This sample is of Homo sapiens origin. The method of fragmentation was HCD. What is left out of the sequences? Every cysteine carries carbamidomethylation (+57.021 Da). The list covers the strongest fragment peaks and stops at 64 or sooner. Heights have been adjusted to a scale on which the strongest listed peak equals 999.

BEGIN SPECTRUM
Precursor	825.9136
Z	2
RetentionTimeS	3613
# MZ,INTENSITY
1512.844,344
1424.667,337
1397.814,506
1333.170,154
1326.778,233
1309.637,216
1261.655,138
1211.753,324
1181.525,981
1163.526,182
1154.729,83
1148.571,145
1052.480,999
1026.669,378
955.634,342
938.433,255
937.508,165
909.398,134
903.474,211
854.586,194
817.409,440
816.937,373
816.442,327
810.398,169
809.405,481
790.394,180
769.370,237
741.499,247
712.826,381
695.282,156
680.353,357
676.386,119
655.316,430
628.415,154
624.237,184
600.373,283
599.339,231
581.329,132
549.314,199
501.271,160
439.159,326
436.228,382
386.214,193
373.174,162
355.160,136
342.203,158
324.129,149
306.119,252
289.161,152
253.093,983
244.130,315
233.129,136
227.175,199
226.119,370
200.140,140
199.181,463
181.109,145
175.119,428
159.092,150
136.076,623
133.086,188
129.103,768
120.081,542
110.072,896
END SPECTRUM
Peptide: LLDKENEEMLFNR
Probability: 99%
PTMs: none
Monoisotopic mass: 1649.8083 Da
Backbone bonds with an ion: 12 of 12
Source protein: Carboxypeptidase A2 (CPA2, P48052)
Protein positions: 98-110
Taxon: Homo sapiens
Residues whose order the peaks leave open: none
Peaks accounted for:
| m/z | ion |
|---|---|
| 120.081 | Imm-F |
| 175.119 | y1 |
| 199.181 | a2 |
| 227.175 | b2 |
| 244.130 | int(DK) |
| 289.161 | y2 |
| 342.203 | b3 |
| 355.160 | int(DKE-H2O) |
| 373.174 | int(DKE) |
| 436.228 | y3 |
| 549.314 | y4 |
| 581.329 | b5-H2O |
| 599.339 | b5 |
| 655.316 | y10 2+ |
| 680.353 | y5 |
| 712.826 | y11 2+ |
| 769.370 | y12 2+ |
| 809.405 | y6 |
| 817.409 | precursor-NH3 2+ |
| 938.433 | y7 |
| 1052.480 | y8 |
| 1163.526 | y9-H2O |
| 1181.525 | y9 |
| 1309.637 | y10 |